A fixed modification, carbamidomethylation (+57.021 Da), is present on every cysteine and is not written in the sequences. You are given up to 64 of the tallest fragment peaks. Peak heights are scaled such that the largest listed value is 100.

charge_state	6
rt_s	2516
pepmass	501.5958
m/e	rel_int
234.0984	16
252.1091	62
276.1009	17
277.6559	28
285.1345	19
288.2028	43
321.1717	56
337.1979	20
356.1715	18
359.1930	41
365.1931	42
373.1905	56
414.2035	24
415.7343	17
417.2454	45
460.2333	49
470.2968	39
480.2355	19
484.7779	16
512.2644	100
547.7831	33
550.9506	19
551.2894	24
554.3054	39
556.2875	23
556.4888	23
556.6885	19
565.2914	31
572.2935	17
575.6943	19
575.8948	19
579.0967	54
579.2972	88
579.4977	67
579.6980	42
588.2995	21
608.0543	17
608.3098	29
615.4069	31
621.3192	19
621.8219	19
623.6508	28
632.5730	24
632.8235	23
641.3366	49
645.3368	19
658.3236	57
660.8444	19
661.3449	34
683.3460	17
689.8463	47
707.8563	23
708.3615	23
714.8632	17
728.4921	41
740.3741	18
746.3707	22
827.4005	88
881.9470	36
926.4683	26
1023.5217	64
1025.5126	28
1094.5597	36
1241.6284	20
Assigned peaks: 288.2028 y(2), 417.2454 y(3), 554.3054 y(4), 277.6559 y(4)²⁺, 641.3366 y(5), 321.1717 y(5)²⁺, 827.4005 y(7), 414.2035 y(7)²⁺, 926.4683 y(8), 1023.5217 y(9), 512.2644 y(9)²⁺, 1094.5597 y(10), 547.7831 y(10)²⁺, 1241.6284 y(11), 621.3192 y(11)²⁺, 689.8463 y(12)²⁺, 460.2333 y(12)³⁺, 881.9470 y(16)²⁺, 588.2995 y(16)³⁺, 683.3460 y(19)³⁺, 365.1931 b(4), 565.2914 b(12)²⁺, 714.8632 b(15)²⁺, 661.3449 b(20)³⁺, 556.2875 b(12)-H2O²⁺, 337.1979 a(4), 252.1091 internal-GGH, 285.1345 internal-HF, 356.1715 internal-HFA, 621.8219 y(11)²⁺ iso1
Match: LGGHLVSGHVDGLGEVVHFAPVGESHELR (high)
Elemental formula: C133H206N40O40
Monoisotopic mass: 3003.5315 Da
Bond coverage: 15 of 28
Taxon: Cupriavidus necator
Precursor neutral mass: 3003.531 Da
Order not shown by the fragments: L1-H4, L5-V10, D11-G12, G14-E15, G23-E24, L28-R29

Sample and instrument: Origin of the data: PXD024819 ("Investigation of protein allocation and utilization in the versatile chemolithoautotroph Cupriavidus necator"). Species: Cupriavidus necator H16. Conditions of this sample: strain: H16 (DSM 428); genome: GCA_000009285.2; material: whole cells; setting: chemostat steady state; medium: minimal medium, ammonium limitation (fructose carbon source); dilution rate: 0.20 per hour. Enzyme: trypsin. The mass spectrometer used was Q Exactive HF, with HCD as the fragmentation method.